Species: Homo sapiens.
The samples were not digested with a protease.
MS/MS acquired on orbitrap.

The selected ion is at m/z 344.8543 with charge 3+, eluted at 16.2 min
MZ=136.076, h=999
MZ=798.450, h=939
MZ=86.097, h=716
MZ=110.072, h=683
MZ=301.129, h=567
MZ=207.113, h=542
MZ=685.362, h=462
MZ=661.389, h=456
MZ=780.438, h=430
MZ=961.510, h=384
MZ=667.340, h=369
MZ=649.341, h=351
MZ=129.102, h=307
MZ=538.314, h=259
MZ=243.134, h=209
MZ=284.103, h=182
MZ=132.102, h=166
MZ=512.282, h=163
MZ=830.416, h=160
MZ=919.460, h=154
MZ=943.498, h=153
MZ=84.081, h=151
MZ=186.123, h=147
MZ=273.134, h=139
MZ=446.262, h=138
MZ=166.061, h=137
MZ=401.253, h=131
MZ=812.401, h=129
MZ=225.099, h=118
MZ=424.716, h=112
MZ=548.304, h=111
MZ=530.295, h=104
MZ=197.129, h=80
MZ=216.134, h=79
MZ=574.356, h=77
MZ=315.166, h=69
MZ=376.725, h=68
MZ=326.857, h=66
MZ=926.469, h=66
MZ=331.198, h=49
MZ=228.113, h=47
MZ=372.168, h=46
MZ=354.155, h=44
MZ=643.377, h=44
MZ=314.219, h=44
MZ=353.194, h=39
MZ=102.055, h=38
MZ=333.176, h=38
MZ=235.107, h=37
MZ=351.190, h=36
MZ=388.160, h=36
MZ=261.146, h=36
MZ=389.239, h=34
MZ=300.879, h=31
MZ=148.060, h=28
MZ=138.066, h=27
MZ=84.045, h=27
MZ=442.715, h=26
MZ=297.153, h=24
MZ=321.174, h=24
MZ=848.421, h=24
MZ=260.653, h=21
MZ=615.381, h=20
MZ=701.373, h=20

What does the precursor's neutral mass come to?
The expression (m/z − 1.00728) × 3 evaluates to 1031.541 Da.

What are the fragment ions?
132.102: y1; 261.146: y2; 389.239: y3; 446.262: y4; 574.356: y5; 661.389: y6; 331.198: y6++; 798.450: y7; 961.510: y8; 321.174: y8+++; 235.107: b2; 372.168: b3; 243.134: y2-H2O; 643.377: y6-H2O; 780.438: y7-H2O; 943.498: y8-H2O; 354.155: b3-H2O; 442.715: b8-NH3++; 207.113: a2; 186.123: internal KG; 216.134: internal SK; 225.099: internal HS; 273.134: internal YH-CO; 297.153: internal GKE-H2O; 301.129: internal YH; 314.219: internal KGK; 315.166: internal GKE; 353.194: internal HSK; 388.160: internal YHS; 401.253: internal SKGK; 84.045: E-H2O immonium; 84.081: K-NH3 immonium; 86.097: L/I immonium; 102.055: E immonium; 110.072: H immonium; 136.076: Y immonium

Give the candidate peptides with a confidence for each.
  AYHSKGKEL	99%